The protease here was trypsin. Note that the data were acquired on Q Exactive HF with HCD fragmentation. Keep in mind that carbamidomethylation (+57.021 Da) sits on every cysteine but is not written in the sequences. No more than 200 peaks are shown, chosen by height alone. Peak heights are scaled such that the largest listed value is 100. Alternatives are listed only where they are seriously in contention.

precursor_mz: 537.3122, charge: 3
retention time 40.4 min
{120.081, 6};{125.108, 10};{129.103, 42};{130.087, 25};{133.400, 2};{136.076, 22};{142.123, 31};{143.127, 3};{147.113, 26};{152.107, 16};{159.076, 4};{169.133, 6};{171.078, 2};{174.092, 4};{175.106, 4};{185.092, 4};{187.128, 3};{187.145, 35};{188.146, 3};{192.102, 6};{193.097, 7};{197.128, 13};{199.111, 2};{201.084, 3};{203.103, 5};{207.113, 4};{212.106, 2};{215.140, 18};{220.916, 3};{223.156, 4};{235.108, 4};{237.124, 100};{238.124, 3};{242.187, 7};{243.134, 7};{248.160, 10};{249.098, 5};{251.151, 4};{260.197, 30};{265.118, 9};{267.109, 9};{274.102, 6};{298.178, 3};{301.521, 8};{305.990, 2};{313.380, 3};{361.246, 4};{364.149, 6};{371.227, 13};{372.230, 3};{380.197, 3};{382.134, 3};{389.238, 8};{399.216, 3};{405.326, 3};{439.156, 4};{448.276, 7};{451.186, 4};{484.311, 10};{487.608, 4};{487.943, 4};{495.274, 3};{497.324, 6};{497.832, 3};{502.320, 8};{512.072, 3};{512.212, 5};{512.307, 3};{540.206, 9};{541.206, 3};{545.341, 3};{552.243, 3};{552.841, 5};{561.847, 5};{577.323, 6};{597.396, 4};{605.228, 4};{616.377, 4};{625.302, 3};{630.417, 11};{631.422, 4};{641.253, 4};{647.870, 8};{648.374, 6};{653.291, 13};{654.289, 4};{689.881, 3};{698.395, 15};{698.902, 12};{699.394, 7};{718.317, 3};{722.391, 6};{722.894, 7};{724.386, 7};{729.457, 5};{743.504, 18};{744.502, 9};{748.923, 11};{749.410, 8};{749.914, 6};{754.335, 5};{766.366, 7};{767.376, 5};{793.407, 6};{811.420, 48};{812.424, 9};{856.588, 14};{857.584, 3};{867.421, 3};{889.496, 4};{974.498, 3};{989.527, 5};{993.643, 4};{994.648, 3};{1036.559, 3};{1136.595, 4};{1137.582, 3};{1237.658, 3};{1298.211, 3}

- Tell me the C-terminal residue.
  Lysine, written K.

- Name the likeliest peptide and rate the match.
  LTTGDEHIIKIELK
ID confidence: 99%

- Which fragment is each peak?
  129.103 = y1-H2O, 187.145 = a2, 260.197 = y2, 147.113 = y1, 130.087 = y1-NH3, 743.504 = y6, 215.140 = b2, 698.395 = y12^2+, 856.588 = y7, 371.227 = y3-H2O, 197.128 = b2-H2O, 698.902 = y12^2+ iso1, 630.417 = y5, 748.923 = y13^2+, 484.311 = y4-H2O, 744.502 = y6 iso1, 647.870 = y11^2+, 502.320 = y4, 389.238 = y3, 242.187 = y2-H2O, 497.324 = y8^2+, 648.374 = y11^2+ iso1, 274.102 = internal-TGD, 754.335 = b7, 561.847 = y9^2+, 552.841 = y9-H2O^2+, 439.156 = internal-GDEH, 993.643 = y8, 631.422 = y5 iso1, 994.648 = y8 iso1, 857.584 = y7 iso1, 372.230 = y3-H2O iso1, 867.421 = b8, 382.134 = internal-DEH, 188.146 = a2 iso1, 689.881 = y12-NH3^2+, 298.178 = b3-H2O
Likely also present: TYSFESLTK, 2+, precursor 538.27. Ions: 248.160 = y2, 265.118 = b2, 361.246 = y3, 448.276 = y4, 724.386 = y6, 811.420 = y7